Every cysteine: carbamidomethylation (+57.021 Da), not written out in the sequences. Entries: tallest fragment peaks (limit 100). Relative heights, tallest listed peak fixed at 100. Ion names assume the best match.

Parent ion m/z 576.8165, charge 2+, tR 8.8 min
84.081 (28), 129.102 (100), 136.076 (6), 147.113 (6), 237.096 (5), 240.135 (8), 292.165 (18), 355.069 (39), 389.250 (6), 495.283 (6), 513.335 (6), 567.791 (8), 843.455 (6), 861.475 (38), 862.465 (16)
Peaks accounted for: 147.113 (y1 +K), 389.250 (y3 +KN), 861.475 (y7), 495.283 (y8^2+ +K), 292.165 (b2 +YK), 129.102 (y1-18), 843.455 (y7-18), 84.081 (imm. K-17), 136.076 (imm. Y)
Candidates:
1) YKTELEKNK, probability 0.99
Modified residues: none | Intensity explained: 73% | Bonds covered: 4 of 8 | Organism: Nasonia vitripennis | Neutral mass: 1151.618 Da

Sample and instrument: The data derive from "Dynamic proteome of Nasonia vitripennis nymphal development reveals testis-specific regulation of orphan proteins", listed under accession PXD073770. In terms of species, the sample is from Nasonia vitripennis. enzyme=trypsin. Acquired on Q Exactive HF.